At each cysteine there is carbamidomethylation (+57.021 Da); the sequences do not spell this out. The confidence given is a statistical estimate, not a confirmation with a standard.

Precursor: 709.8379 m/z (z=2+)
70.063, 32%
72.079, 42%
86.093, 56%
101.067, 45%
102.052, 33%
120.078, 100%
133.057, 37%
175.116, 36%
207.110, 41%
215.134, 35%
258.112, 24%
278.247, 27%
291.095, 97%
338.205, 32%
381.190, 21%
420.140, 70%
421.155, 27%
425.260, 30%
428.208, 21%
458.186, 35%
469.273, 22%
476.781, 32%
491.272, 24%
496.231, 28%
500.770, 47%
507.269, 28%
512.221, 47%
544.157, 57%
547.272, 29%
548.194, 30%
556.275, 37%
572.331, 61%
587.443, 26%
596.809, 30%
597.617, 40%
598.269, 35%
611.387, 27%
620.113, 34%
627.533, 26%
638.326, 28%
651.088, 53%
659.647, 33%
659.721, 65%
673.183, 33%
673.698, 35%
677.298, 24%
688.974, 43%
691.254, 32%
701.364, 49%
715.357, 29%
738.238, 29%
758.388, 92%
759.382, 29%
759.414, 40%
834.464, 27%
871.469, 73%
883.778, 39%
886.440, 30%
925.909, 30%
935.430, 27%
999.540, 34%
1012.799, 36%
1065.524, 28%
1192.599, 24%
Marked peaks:
175.116,y1
425.260,y3
572.331,y4
701.364,y5
758.388,y6
871.469,y7
999.540,y8
638.326,y10^2
291.095,b2
420.140,b3
548.194,b4
491.272,y8-H2O^2
556.275,y9-NH3^2
428.208,int EQIG
86.093,Imm-L/I
120.078,Imm-F
Best hit: (+27.99)-DFEQIGEFLHR 0.85; else something unlisted 0.15
Calculated monoisotopic mass: 1417.6626 Da
Error: -1.0 ppm
Matched intensity: 34%
Cleavages seen: 9 of 10
From protein: Serine hydroxymethyltransferase (L484_026837, W9RUJ2)
Protein positions: 404-414
Precursor neutral mass: 1417.661 Da

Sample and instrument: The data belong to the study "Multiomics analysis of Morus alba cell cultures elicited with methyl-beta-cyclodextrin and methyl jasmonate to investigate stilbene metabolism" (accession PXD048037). The specimen is from Morus alba. enzyme=trypsin. Mass spectrometer 6550 iFunnel Q-TOF LC/MS, fragmentation CID.